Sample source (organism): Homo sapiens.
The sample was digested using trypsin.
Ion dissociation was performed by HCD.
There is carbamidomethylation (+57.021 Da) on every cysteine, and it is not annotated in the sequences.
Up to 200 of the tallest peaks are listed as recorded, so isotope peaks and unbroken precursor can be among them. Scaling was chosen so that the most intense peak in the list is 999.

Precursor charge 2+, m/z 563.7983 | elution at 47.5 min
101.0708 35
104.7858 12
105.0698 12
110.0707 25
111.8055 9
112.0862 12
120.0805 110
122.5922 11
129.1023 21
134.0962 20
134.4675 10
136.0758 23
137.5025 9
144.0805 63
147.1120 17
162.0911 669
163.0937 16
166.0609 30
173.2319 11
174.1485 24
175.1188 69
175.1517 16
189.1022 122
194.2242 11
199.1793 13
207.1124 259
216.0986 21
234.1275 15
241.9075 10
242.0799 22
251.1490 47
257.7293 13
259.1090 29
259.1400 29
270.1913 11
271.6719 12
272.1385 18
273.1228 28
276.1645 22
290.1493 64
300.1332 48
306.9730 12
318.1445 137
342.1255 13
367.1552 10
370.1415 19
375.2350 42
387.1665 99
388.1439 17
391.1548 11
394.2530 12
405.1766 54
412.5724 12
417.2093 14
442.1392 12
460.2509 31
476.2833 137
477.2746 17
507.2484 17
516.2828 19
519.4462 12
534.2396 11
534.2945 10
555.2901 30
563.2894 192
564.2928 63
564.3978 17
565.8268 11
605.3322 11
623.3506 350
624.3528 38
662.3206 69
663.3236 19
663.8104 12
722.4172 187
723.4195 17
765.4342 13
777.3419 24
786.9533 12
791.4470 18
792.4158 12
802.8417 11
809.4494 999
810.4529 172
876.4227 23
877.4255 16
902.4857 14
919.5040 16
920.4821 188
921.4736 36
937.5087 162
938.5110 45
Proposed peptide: [Acetyl]-FQSVFTVTR
Match confidence: high
Modifications: acetylation on the N-terminus
Formula: C52H79N13O15
Calculated monoisotopic mass: 1125.5819 Da
Error: +0.2 ppm
Bond coverage: 8 of 8
Protein: Complement C1q subcomponent subunit C (C1QC, P02747)
Taxon: Homo sapiens
Measured neutral mass: 1125.582 Da
Order taken from the database: none
Assignments:
ion	m/z
y7	809.4494
a1	162.0911
y5	623.3506
y8-NH3	920.4821
y6	722.4172
y7 M+1	810.4529
y8	937.5087
y4	476.2833
b2	318.1445
immonium F	120.0805
b3-H2O	387.1665
y1	175.1188
a2	290.1493
b3	405.1766
b2-H2O	300.1332
y8 M+1	938.5110
y3	375.2350
y5 M+1	624.3528
immonium Q	101.0708
y8-H2O^2+	460.2509
parent-NH3^2+	555.2901
y2-NH3	259.1400
y2	276.1645
internal-QS	216.0986
y7-H2O	791.4470
y6 M+1	723.4195
y8-H2O	919.5040
a1 M+1	163.0937
immonium R-NH3	112.0862